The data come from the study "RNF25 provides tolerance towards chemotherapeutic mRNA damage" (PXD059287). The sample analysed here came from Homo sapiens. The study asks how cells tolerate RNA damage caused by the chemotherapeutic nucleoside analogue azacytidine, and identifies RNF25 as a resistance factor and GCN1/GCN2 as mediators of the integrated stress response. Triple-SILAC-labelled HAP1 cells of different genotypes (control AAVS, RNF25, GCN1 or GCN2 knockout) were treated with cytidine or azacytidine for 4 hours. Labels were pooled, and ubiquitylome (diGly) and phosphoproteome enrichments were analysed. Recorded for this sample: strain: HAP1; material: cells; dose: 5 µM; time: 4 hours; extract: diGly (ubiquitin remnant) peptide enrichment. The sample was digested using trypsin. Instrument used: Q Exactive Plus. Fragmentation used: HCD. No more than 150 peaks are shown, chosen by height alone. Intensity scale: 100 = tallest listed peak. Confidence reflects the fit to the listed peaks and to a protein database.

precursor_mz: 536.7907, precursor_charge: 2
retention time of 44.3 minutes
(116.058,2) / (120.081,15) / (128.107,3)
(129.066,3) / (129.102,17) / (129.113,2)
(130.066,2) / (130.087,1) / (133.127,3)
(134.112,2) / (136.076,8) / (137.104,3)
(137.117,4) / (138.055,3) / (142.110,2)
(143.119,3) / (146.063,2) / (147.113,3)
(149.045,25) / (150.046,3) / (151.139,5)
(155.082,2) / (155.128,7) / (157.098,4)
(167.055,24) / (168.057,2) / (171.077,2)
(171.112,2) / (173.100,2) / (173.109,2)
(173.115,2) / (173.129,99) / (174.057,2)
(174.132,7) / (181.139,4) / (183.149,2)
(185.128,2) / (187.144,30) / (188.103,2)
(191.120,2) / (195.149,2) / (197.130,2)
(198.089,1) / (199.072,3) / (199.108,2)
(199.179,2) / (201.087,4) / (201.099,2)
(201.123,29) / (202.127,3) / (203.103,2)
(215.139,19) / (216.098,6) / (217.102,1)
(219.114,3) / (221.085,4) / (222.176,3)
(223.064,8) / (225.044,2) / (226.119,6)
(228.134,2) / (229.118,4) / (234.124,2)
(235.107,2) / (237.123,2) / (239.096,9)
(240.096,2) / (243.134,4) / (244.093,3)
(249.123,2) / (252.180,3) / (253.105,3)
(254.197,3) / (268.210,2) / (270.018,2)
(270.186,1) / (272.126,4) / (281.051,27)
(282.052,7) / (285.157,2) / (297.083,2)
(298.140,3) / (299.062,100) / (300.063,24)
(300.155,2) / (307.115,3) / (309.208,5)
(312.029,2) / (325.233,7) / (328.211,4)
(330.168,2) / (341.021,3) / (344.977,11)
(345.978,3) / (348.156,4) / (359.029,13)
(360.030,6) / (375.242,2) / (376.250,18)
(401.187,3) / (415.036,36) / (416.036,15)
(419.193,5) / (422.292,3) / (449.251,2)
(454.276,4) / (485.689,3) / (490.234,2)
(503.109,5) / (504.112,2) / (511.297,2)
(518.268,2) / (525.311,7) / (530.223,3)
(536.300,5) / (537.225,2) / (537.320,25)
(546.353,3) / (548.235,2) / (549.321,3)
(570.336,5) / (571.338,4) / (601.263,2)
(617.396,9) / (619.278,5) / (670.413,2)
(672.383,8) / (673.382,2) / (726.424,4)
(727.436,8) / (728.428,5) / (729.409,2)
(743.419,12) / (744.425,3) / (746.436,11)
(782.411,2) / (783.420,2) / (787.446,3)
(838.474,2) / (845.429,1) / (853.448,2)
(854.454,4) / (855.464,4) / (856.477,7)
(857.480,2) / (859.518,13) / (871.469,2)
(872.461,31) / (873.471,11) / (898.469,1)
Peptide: TVEAFAEAVK[Label:13C(6)15N(2)]
ID confidence: 0.99
Elemental formula: C42[13C]6H77N9[15N]2O16
Theoretical neutral mass: 1071.5692 Da
Cleavages seen: 8 of 9
Source protein: Protein mono-ADP-ribosyltransferase PARP14 (PARP14, Q460N5)
Residues: 966-975
Residues the ladder does not order: T1-V2
Fragment matches: y1 = 155.128 | y2 = 254.197 | y3 = 325.233 | y4 = 454.276 | y5 = 525.311 | y6 = 672.383 | y7 = 743.419 | y8 = 872.461 | b2 = 201.123 | b3 = 330.168 | y1-18 = 137.117 | y8-18 = 854.454 | a2 = 173.129 | internal-AEA = 272.126 | internal-VEA = 300.155 | internal-EAF = 348.156 | internal-EAFA = 419.193 | imm(F) = 120.081 | a2 M+1 = 174.132 | b2 M+1 = 202.127 | y6 M+1 = 673.382 | y7 M+1 = 744.425 | y8-18 M+1 = 855.464 | y8 M+1 = 873.471